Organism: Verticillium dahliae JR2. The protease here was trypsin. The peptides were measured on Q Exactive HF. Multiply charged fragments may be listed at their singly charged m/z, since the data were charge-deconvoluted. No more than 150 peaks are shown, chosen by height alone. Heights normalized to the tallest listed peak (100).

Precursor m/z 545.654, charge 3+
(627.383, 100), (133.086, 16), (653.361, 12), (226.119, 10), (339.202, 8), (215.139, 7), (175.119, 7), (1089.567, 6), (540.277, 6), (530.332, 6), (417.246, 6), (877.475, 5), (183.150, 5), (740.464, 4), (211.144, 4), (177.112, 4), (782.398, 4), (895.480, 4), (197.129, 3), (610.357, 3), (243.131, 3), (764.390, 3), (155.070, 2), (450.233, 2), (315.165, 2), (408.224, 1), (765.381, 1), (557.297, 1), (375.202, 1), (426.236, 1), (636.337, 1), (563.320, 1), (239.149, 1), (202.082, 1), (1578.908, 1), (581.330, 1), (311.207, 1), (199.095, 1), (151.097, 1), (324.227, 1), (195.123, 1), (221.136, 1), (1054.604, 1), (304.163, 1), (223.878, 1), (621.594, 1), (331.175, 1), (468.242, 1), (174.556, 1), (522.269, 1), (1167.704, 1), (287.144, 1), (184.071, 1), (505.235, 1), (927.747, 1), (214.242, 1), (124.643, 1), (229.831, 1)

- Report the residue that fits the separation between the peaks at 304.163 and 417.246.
  The residue matching the gap of 113.083 is leucine or isoleucine (L/I), residue mass 113.084.

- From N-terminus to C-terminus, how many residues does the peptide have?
  Peptide length = 14 residues.

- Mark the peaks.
  y1 (175.119) | y2 (304.163) | y3 (417.246) | y4 (530.332) | y5 (627.383) | y6 (740.464) | y10 (1167.704) | b2 (243.131) | b4 (468.242) | b5 (581.330) | b7 (782.398) | b8 (895.480) | y5-NH3 (610.357) | b4-H2O (450.233) | b5-H2O (563.320) | b7-H2O (764.390) | b7-NH3 (765.381) | b8-H2O (877.475) | a2 (215.139) | int LP-CO (183.150) | int SN-H2O (184.071) | int SN (202.082) | int LP (211.144) | int PQ (226.119) | int ISN (315.165) | int LLP (324.227) | int LPQ (339.202) | int PQIS (426.236) | int PQISN (540.277) | int PQISNL (653.361)

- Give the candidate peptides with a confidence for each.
  ELPQISNLLPLLER - 0.99

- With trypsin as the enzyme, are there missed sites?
  Missed cleavages: none.

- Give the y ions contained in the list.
  y1, y2, y3, y4, y5, y6 and y10.

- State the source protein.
  ATP-dependent RNA helicase DOB1 (BJF96_g3877, A0AA44WN79), residues 479 to 492; number of other genes with the same peptide: 1.

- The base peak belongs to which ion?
  Identity of m/z 627.383: y5 - the last 5 residues (PLLER), charge 1+.